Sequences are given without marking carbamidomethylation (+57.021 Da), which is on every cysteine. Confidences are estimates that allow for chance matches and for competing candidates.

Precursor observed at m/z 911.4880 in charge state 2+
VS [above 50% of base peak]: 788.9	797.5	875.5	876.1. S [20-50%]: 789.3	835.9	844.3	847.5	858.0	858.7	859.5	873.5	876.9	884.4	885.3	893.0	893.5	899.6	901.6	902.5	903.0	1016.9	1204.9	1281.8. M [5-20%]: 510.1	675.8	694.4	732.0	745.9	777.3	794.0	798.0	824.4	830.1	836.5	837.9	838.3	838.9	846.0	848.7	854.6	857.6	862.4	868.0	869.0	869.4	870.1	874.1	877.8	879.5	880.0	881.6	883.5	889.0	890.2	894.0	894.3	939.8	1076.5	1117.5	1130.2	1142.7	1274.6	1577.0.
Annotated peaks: 883.5 = y7; 1281.8 = y11; 1076.5 = b10; 788.9 = b14 2+
Candidates:
1) VRLGDVISVHQCPDVK | 0.90
Modified residues: only the fixed ones | Theoretical neutral mass: 1820.9567 Da | Share of listed intensity explained: 8% | Backbone bonds with an ion: 4 of 15 | Observed mass: 1820.961 Da | Residues the ladder does not order: V1-D5, V6-V9, Q11-D14, V15-K16

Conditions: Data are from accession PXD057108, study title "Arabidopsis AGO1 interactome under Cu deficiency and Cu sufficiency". Sample organism: Arabidopsis thaliana. Sample conditions: strain: Col-0; material: seedlings; time: 12 days growth; extract: Strep-Tactin affinity purification of TST-AGO1 complexes. Proteins were proteolysed with trypsin. Recorded with CID fragmentation (instrument: Orbitrap Fusion). Fragment tolerance: 0.5 m/z.